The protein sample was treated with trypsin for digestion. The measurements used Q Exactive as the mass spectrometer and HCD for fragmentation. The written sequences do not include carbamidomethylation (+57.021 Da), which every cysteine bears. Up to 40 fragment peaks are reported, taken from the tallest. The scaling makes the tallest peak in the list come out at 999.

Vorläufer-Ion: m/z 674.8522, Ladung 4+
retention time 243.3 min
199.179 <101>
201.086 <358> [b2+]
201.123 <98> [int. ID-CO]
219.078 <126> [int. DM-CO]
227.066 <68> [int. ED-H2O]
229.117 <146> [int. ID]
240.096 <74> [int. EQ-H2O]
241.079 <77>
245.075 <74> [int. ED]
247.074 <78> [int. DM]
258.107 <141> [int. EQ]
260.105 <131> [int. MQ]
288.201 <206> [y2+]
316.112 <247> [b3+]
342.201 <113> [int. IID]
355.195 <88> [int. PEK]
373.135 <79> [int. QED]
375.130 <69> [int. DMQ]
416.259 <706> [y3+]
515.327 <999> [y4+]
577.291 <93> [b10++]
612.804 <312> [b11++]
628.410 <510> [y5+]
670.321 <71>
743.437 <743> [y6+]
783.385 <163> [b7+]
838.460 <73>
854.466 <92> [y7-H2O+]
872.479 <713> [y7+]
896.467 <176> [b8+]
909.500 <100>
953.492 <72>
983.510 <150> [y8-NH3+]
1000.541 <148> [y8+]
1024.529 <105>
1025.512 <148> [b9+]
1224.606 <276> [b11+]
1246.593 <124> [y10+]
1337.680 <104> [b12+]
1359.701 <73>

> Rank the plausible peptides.
AEDPEKILEQAIIDMQEDLVQLR
Reliability: very strong
Competing matches: -

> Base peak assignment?
Identity of m/z 515.327: y4+ - the last 4 residues (VQLR), charge 1+.

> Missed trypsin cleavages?
1: after K6.

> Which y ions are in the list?
y2, y3, y4, y5, y6, y7, y8 and y10.